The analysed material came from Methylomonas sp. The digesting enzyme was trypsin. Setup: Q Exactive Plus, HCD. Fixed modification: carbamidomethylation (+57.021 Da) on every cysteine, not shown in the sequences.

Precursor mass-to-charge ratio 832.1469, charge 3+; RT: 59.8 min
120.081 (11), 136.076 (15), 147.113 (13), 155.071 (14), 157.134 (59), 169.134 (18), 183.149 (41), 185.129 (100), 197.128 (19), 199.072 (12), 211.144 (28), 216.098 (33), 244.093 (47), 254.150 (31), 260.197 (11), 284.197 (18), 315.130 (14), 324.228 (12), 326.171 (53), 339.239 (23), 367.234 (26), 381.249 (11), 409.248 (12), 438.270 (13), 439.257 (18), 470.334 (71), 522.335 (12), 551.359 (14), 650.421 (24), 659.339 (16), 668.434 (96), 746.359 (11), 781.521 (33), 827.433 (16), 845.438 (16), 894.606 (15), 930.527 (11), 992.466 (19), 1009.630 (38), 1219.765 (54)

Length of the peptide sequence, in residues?
A total of 23 residues.

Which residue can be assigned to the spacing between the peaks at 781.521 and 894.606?
The gap amounts to 113.085; the matching residue is leucine or isoleucine (L/I) at residue mass 113.084.

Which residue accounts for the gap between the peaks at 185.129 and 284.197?
The match is valine (V): gap 99.068, residue mass 99.068.

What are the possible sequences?
AIVPVGVYETVM[Oxidation]PLDILPTPLLK, 0.99

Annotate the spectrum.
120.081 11 unassigned
136.076 15 immonium Y
147.113 13 y(1)
155.071 14 unassigned
157.134 59 a(2)
169.134 18 internal VP-CO
183.149 41 internal PL-CO
185.129 100 b(2)
197.128 19 internal VP
199.072 12 unassigned
211.144 28 internal PL
216.098 33 unassigned
244.093 47 unassigned
254.150 31 internal PVG
260.197 11 y(2)
284.197 18 b(3)
315.130 14 unassigned
324.228 12 internal ILP
326.171 53 internal PLD
339.239 23 unassigned
367.234 26 unassigned
381.249 11 b(4)
409.248 12 unassigned
438.270 13 unassigned
439.257 18 internal PLDI
470.334 71 y(4)
522.335 12 unassigned
551.359 14 unassigned
650.421 24 y(6)-H2O
659.339 16 unassigned
668.434 96 y(6)
746.359 11 unassigned
781.521 33 y(7)
827.433 16 unassigned
845.438 16 unassigned
894.606 15 y(8)
930.527 11 unassigned
992.466 19 unassigned
1009.630 38 y(9)
1219.765 54 y(11)

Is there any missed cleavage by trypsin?
No site was missed.

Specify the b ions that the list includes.
b2, b3 and b4.